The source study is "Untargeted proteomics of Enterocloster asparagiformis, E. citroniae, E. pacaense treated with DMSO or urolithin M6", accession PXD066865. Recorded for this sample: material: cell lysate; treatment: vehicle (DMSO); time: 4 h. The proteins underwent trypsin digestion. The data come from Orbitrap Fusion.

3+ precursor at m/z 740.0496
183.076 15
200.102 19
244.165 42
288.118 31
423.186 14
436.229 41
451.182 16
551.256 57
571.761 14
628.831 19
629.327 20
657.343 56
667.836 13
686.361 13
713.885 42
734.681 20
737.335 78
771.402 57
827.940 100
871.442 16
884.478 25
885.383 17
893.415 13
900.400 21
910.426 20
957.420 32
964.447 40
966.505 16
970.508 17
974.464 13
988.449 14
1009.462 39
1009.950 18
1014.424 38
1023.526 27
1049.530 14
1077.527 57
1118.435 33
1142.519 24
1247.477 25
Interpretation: TADYIIDIGPEGGDKGGTVIAR (confidence 0.90)
Formula: C96H156N26O34 | Error: -0.3 ppm | Backbone bonds with an ion: 8 of 21 | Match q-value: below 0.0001 | Protein: UvrABC system protein A (uvrA, A0AA41K710) | Location: 897-918 | Order not fixed by the main ion series: T1-A2, P10-R22
Assigned peaks: b3 288.118; a4 423.186; b4 451.182; y13^2+ 628.831; y13^2+ iso1 629.327; y14^2+ 657.343; y15^2+ 713.885; y16^2+ 771.402; y17^2+ 827.940; y18^2+ 884.478; y20^2+ 1023.526